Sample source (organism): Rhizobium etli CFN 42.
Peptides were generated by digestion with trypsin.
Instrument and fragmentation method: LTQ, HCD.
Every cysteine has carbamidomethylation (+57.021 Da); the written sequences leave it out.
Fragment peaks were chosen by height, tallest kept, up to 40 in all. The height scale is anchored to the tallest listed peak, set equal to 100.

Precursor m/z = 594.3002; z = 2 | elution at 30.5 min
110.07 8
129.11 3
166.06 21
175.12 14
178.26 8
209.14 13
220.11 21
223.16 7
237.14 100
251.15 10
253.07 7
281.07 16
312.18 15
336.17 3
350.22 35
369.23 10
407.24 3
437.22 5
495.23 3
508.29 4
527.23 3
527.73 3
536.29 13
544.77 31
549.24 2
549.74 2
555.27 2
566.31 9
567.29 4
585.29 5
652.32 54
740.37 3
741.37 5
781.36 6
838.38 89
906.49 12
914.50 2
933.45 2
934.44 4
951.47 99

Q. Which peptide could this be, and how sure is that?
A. VHIGEPGGEHR - 99%

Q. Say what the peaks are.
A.
immonium H 110.07
y1+ 175.12
a2+ 209.14
int HI-CO 223.16
b2+ 237.14
int HI 251.15
y2+ 312.18
b3+ 350.22
b4+ 407.24
int HIGE 437.22
a5+ 508.29
b5+ 536.29
y10++ 544.77
y5+ 555.27
parent-H2O++ 585.29
y6+ 652.32
y7+ 781.36
y8+ 838.38
y9-H2O+ 933.45
y9-NH3+ 934.44
y9+ 951.47

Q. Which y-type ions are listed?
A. y1, y2, y5, y6, y7, y8, y9 and y10.

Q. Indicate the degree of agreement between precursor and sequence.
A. The mass error is +1.3 ppm, as the calculated m/z is 594.2994.